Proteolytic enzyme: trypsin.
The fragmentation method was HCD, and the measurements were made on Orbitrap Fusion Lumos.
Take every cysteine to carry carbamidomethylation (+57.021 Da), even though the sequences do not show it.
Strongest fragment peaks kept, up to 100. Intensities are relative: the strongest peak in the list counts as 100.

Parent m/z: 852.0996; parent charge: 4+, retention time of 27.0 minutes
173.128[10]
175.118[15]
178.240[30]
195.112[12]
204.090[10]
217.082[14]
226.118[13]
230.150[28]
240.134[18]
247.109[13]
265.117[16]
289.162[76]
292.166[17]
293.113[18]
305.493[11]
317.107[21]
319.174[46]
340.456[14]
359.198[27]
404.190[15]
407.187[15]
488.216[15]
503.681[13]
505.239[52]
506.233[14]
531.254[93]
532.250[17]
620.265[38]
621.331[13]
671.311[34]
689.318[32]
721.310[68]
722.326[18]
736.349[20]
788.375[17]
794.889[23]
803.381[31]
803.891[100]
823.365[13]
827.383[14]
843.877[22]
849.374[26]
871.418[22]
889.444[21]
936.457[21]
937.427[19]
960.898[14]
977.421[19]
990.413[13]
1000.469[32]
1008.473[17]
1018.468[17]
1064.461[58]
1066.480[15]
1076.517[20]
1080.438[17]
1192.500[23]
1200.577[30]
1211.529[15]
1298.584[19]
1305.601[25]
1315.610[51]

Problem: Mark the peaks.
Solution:
m/z 175.118: y1 +R
m/z 289.162: y3 +GG
m/z 404.190: y4 +D
m/z 505.239: y5 +T
m/z 620.265: y6 +D
m/z 721.310: y7 +T
m/z 849.374: y8 +Q
m/z 977.421: y9 +Q
m/z 1064.461: y10 +S
m/z 1192.500: y11 +Q
m/z 1305.601: y12 +L
m/z 230.150: b2 +TK
m/z 359.198: b3 +E
m/z 621.331: b5 +YV
m/z 937.427: b8 +SND
m/z 1008.473: b9 +A
m/z 488.216: y5-NH3
m/z 317.107: SND internal

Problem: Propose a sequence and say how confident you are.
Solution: TKEYVSNDAT(ph)QS(ph)DDEEKLQSQQTDTDGGR
Est. probability: 0.90

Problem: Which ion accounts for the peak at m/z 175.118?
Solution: The ion at m/z 175.118 is y1, corresponding to the last residue (R), charge 1+.